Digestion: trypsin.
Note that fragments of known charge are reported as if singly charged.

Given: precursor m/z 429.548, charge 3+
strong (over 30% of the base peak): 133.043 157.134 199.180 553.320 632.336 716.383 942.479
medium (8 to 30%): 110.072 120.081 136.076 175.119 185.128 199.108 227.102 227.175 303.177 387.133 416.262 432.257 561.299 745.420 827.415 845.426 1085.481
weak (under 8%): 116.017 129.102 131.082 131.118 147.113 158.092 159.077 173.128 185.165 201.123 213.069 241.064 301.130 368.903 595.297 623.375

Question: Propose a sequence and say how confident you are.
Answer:
  ALC[+57.0215]PEYHLQR - almost certain

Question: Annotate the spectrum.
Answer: [(110.072, "Imm-H"), (133.043, "Imm-C(cam)"), (136.076, "Imm-Y"), (157.134, "a2"), (158.092, "y1-NH3"), (175.119, "y1"), (185.128, "b2"), (199.108, "int(PE-CO)"), (227.102, "int(PE)"), (301.130, "int(YH)"), (303.177, "y2"), (387.133, "int(C[+57.0215]PE)"), (416.262, "y3"), (553.320, "y4"), (716.383, "y5"), (827.415, "y6-H2O"), (845.426, "y6"), (942.479, "y7"), (1085.481, "y8-NH3")]

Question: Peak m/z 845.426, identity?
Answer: m/z 845.426 = y6; the last 6 residues (EYHLQR), charge 1+.

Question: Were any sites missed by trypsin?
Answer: None were missed.